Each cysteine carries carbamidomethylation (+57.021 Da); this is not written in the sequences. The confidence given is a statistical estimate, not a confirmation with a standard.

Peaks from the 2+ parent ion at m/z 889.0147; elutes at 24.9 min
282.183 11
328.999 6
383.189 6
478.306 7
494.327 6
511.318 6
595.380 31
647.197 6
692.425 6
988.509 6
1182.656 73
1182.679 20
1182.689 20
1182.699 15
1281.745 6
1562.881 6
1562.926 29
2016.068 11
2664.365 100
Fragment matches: 1182.66 -> y12+, 1281.75 -> y13+ +V, 1562.88 -> y16+ +PAL, 595.38 -> b6+, 692.43 -> b7+ +P, 478.31 -> b5-H2O+, 282.18 -> int PAL, 383.19 -> int PLGD
Match: LTPALVPLGDGVLAAVRD (uncertain)
Observed mass: 1776.015 Da

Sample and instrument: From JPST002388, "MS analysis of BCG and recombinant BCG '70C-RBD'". Recorded for this sample: organism: Mycobacterium bovis BCG; medium: Sauton medium; extract: SDS-PAGE gel band, in-gel trypsin digest. Digestion enzyme: trypsin. What were the spectra measured on? TripleTOF 5600.